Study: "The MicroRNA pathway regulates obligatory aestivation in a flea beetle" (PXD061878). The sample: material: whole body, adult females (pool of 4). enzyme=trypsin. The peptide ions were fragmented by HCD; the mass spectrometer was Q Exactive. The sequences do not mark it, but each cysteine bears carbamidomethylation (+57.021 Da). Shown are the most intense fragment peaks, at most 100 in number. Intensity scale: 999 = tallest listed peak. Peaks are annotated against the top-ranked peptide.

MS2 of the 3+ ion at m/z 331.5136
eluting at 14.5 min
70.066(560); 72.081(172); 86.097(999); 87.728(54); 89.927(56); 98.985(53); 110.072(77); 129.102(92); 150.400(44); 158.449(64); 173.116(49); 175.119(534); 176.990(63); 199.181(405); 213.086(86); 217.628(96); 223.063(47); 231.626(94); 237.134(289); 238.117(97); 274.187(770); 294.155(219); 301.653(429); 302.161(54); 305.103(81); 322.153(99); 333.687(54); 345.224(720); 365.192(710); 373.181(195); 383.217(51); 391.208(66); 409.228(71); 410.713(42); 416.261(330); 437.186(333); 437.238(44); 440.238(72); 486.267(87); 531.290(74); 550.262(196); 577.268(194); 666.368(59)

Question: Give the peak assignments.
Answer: y1 (175.12) | y2 (274.19) | y3 (345.22) | y3++ (173.12) | y4 (416.26) | y5 (531.29) | b2 (237.13) | b3 (294.16) | b4 (365.19) | b5++ (231.63) | b6 (577.27) | int(PD) (213.09) | immonium P (70.07) | immonium V (72.08) | immonium H (110.07)

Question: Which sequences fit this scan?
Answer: VHGAPDAAVR
Certainty: confident

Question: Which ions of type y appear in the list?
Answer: y1, y2, y3, y4 and y5.

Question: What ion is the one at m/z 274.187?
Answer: m/z 274.187, ion y2, the last 2 residues (VR), charge 1+.

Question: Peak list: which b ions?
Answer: b2, b3, b4, b5 and b6.